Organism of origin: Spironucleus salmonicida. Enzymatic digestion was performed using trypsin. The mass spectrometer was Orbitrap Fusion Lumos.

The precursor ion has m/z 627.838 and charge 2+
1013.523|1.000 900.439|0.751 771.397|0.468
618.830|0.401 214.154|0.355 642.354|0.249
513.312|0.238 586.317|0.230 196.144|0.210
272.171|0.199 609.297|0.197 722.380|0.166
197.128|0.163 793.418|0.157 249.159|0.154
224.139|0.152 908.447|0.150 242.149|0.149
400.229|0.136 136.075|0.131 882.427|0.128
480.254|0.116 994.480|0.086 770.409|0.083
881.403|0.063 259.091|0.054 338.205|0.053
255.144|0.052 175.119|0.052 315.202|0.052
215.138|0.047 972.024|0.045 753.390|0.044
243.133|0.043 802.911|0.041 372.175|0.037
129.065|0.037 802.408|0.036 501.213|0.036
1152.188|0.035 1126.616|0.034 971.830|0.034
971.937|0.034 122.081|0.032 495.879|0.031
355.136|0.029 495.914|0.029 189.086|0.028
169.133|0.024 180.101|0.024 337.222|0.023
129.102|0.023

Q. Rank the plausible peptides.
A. {"QIIEEEIQPR": "secure, 99%"}

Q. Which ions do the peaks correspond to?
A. y1 = 175.12; y2 = 272.17; y3 = 400.23; y4 = 513.31; y5 = 642.35; y6 = 771.40; y7 = 900.44; y8 = 1013.52; y9 = 1126.62; b2 = 242.15; y2-NH3 = 255.14; y6-H2O = 753.39; y7-H2O = 882.43; b2-H2O = 224.14; b3-H2O = 337.22; b3-NH3 = 338.21; a2 = 214.15; parent-H2O++ = 618.83; int. IE-CO = 215.14; int. IE = 243.13; int. EE = 259.09; int. IEE = 372.18

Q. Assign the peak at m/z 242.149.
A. The peak at m/z 242.149 is the ion b2, which here means the first 2 residues (QI), charge 1+.

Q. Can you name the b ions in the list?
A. b2.

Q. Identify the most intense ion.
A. That peak, m/z 1013.523, is y8: the last 8 residues (IEEEIQPR), charge 1+.